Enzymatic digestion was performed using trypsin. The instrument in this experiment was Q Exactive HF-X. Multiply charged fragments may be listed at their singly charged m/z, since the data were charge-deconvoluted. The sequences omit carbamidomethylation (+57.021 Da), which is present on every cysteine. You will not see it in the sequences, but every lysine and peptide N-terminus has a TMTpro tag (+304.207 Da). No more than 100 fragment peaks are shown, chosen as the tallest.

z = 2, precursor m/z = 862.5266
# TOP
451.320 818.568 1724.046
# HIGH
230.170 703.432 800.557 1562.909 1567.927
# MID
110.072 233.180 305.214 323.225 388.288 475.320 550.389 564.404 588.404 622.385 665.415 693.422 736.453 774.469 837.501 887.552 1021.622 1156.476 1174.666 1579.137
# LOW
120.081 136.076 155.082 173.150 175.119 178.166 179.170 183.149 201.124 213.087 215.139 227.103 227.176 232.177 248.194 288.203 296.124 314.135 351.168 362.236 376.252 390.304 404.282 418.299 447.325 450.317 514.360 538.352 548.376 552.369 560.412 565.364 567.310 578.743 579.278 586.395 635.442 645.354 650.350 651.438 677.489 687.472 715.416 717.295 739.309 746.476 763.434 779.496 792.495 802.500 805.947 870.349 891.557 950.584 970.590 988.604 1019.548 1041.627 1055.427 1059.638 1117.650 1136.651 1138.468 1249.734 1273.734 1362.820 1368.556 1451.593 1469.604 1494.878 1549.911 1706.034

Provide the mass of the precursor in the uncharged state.
1723.039 Da, from (m/z − 1.00728) × 2.

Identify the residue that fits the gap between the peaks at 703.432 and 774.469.
The spacing comes out at 71.037. That corresponds to alanine (A), residue mass 71.037.

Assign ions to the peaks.
y(1) 451.32; y(2) 550.39; y(3) 665.42; y(4) 736.45; y(5) 837.50; y(6) 950.58; y(7) 1021.62; y(8) 1136.65; y(9) 1249.73; y(10) 1362.82; b(1) 362.24; b(2) 475.32; b(3) 588.40; b(4) 703.43; b(5) 774.47; b(6) 887.55; b(7) 988.60; b(8) 1059.64; b(9) 1174.67; b(10) 1273.73; b(7)-H2O 970.59; b(8)-H2O 1041.63; a(2) 447.33; a(3) 560.41; a(5) 746.48; parent 1724.05; cleaved tag 305.21

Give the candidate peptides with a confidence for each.
GLLDALTADVK (prob. 99%)

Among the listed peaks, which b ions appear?
b1, b2, b3, b4, b5, b6, b7, b8, b9 and b10.